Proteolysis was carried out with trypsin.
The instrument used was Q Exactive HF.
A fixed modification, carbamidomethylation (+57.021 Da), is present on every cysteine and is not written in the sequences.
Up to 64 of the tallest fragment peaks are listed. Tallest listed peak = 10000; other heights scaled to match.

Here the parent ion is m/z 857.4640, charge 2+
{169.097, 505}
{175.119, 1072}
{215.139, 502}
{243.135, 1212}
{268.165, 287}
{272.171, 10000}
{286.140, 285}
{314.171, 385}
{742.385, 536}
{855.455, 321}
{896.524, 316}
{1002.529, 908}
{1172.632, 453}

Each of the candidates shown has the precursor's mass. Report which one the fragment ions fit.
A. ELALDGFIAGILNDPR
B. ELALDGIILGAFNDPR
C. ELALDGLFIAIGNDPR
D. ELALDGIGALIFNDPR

C: ELALDGLFIAIGNDPR. b and y ions matched in the spectrum: 6 for A, 6 for B, 8 for C and 6 for D.

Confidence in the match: 99%
Fragment ions: 175.119 y1 | 215.139 a2 | 243.135 b2 | 272.171 y2 | 286.140 internal LDG | 314.171 b3 | 742.385 y7 | 855.455 y8 | 1002.529 y9 | 1172.632 y11